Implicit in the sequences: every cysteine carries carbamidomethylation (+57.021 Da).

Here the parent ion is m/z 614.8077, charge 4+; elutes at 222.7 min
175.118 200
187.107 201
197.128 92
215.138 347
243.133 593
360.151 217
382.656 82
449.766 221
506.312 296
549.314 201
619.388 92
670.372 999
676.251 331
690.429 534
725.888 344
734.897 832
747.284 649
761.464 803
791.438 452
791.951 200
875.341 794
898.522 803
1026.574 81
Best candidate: ACHGSYAQLELEAQHAALAFLR - almost certain
Molecular formula: C108H166N32O32S
Precursor error: -2.0 ppm
Explained intensity: 92%
Bond coverage: 13 of 21
From protein: Class 3 aminotransferase (PP_4154, Q88FE3)
Protein positions: 70-91
Species: Pseudomonas putida
Measured neutral mass: 2455.202 Da
Order not fixed by the main ion series: A1-Y6, L11-E12, A19-L21
Explained peaks: 175.118 (y1), 506.312 (y4), 619.388 (y5), 690.429 (y6), 761.464 (y7), 898.522 (y8), 449.766 (y8^2+), 1026.574 (y9), 549.314 (y10^2+), 670.372 (y12^2+), 734.897 (y13^2+), 791.438 (y14^2+), 676.251 (b6), 747.284 (b7), 875.341 (b8), 725.888 (y13-H2O^2+), 215.138 (internal-LE-CO), 243.133 (internal-LE)

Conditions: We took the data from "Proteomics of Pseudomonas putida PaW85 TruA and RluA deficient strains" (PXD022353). Source organism: Pseudomonas putida KT2440. The sample: strain: PaW85 (KT2440 isogenic); material: whole cells; genotype: wild type; medium: M9 glucose + casamino acids; time: mid-log phase. The digestion used trypsin. The data come from LTQ Orbitrap XL.